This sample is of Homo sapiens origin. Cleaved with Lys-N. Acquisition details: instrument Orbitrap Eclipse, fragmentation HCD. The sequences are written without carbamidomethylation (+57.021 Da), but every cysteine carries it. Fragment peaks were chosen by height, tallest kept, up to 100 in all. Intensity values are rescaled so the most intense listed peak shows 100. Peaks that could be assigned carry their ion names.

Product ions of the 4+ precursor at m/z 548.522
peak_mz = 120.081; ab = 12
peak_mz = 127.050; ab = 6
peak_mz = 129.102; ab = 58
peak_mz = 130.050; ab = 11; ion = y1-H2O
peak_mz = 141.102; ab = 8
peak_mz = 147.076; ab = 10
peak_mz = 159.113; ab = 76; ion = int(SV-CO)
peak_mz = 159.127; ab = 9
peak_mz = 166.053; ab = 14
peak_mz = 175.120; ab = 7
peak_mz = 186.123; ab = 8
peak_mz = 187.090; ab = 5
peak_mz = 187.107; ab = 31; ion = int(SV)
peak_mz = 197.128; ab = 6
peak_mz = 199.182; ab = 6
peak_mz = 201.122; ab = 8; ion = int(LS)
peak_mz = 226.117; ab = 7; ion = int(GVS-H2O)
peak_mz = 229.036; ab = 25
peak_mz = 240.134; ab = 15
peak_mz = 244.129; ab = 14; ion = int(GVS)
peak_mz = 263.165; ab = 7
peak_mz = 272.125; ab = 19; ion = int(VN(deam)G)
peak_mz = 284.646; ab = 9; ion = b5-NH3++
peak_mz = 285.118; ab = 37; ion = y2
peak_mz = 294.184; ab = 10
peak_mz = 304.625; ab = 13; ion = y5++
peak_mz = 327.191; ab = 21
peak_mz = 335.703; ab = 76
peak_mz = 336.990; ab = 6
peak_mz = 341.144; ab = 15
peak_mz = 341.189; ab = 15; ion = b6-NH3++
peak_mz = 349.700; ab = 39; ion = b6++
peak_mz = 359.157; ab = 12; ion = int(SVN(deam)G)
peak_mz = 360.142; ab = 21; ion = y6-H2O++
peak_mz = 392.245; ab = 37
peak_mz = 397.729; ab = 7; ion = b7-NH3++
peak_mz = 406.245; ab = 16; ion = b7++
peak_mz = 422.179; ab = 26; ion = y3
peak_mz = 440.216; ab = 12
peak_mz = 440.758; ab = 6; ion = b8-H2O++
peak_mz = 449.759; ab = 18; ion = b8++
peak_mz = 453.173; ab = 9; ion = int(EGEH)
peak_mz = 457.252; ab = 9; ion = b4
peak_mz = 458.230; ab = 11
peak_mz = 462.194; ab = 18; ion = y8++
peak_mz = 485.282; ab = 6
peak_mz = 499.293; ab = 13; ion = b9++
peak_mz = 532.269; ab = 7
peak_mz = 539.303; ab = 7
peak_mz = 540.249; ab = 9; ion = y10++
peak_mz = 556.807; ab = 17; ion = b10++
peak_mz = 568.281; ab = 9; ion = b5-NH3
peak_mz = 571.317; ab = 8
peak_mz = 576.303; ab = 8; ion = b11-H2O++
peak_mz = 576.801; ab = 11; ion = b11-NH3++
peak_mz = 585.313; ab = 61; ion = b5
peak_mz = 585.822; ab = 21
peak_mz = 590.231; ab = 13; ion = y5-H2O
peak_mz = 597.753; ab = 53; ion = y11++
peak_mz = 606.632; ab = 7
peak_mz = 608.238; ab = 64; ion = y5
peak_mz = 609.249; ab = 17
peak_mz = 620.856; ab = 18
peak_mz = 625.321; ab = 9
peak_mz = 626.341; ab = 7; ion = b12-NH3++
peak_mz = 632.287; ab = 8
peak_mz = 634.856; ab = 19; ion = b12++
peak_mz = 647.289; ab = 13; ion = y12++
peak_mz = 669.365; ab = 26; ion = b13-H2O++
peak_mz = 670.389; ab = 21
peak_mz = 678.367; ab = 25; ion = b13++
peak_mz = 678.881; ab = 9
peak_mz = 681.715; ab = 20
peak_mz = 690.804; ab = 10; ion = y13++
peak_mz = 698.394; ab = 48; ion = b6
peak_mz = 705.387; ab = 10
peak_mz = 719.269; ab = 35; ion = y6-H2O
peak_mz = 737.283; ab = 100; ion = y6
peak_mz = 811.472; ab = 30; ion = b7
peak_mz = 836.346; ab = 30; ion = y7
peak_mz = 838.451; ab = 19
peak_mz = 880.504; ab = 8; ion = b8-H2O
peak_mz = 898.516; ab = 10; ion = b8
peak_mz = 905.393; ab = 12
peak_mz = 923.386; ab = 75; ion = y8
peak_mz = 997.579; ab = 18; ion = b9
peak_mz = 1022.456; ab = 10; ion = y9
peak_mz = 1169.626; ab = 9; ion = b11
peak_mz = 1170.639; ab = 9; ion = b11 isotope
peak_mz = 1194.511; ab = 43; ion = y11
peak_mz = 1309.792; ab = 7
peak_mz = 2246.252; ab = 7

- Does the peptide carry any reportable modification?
  Yes, the following: deamidation on N10.

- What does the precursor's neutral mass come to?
  The value is 2190.059 Da, the product of (m/z − 1.00728) and 4.

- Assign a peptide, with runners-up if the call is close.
  KRGDQLLSVN(deam)GVSVEGEHHE
Confidence: 0.99